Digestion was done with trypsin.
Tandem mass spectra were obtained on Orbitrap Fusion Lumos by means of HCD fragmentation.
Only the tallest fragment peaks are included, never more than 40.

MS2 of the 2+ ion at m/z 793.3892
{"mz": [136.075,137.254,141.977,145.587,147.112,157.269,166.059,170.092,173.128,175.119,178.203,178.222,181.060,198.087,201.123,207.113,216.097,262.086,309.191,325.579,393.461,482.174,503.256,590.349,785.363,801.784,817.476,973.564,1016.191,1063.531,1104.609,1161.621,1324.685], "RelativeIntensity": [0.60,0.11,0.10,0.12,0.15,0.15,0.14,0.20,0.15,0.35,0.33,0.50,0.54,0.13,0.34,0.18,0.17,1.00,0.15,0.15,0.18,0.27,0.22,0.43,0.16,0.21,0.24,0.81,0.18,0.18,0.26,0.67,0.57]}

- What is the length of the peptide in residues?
  The peptide is 14 residues long.

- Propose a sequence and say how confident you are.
  NM(ox)YGMGVQVTQTLK, secure

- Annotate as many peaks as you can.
  147.112	y1
590.349	y5
817.476	y7
973.564	y9
1104.609	y10
1161.621	y11
1324.685	y12
262.086	b2
482.174	b4
198.087	b2-CH4SO
173.128	VT-CO internal
201.123	VT internal
136.075	immonium Y